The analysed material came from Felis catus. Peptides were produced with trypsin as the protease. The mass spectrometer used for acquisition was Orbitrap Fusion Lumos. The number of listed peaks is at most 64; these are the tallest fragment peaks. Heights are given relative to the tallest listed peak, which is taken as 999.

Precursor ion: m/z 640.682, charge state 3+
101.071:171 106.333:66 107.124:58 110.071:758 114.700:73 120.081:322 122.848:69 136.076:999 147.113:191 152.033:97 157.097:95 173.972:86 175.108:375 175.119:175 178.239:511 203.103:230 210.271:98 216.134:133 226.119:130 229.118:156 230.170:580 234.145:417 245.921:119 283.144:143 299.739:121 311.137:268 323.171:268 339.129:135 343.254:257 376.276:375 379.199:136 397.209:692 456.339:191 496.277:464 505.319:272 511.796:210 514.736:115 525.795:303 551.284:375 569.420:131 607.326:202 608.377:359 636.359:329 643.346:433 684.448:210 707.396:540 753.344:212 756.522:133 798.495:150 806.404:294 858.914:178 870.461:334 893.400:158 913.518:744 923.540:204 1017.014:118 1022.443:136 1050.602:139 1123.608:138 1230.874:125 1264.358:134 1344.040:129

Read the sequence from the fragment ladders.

With a charge of 3+, the precursor at m/z 640.682 amounts to 1919.024 Da as a neutral molecule.

y ladder, read from the C-terminal end, beginning with water plus a proton (19.018):
y1 376.276: +357.258 = K(+229.16)
y2 505.319: +129.043 = E
y3 636.359: +131.040 = M
y4 707.396: +71.037 = A
y5 870.461: +163.065 = Y
Gap between the last y ion and the whole peptide (MH+): 1049.57 = a gap of unknown composition

Reading from the N-terminal end, the b series starts at a proton (1.007):
b1 343.254: +342.247 = L/I with the terminal +229.16
b2 456.339: +113.085 = L/I
b3 569.420: +113.081 = L/I
b4 684.448: +115.028 = D
b5 798.495: +114.047 = N
b6 913.518: +115.023 = D

Between the cleavages of b 913.518 and y 870.461, by the precursor mass: 137.06 = H

The peptide (+229.16)-ILLDNDHYAMEK(+229.16) is the match, with a theoretical mass of 1919.023 Da. The ladders do not distinguish L from I.

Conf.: high
Annotation:
110.071 → immonium H
136.076 → immonium Y
230.170 → whole tag
343.254 → b1
376.276 → y1
456.339 → b2
505.319 → y2
525.795 → b7^2
569.420 → b3
607.326 → b8^2
636.359 → y3
684.448 → b4
707.396 → y4
798.495 → b5
870.461 → y5
913.518 → b6